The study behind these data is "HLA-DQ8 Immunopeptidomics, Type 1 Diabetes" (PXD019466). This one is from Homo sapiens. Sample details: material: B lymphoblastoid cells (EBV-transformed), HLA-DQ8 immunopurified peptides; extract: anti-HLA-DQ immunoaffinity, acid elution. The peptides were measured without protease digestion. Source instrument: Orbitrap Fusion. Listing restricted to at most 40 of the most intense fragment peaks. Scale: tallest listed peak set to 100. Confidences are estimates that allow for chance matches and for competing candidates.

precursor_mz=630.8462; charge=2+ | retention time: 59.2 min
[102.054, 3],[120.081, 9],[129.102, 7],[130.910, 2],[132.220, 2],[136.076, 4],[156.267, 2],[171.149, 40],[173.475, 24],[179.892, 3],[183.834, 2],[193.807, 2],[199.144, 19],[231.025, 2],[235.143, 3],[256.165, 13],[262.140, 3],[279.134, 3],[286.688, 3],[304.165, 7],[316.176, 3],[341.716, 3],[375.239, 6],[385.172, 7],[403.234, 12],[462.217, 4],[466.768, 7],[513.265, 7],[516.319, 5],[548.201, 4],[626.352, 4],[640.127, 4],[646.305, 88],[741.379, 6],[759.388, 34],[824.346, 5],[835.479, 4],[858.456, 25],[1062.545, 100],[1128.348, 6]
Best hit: VVGFVLPSAEKD (confidence 99%)
Modified residues: none; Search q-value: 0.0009; Species: Homo sapiens; Measured neutral mass: 1259.678 Da
Annotation: {"y2+": 262.140, "y4+": 462.217, "y6+": 646.305, "y7+": 759.388, "y8+": 858.456, "y10+": 1062.545, "b2+": 199.144, "b3+": 256.165, "b4+": 403.234, "y7-H2O+": 741.379, "a2+": 171.149, "a4+": 375.239, "int(VGF)": 304.165, "int(PSAE)": 385.172, "int(PSAEK)": 513.265, "imm E": 102.054, "imm F": 120.081}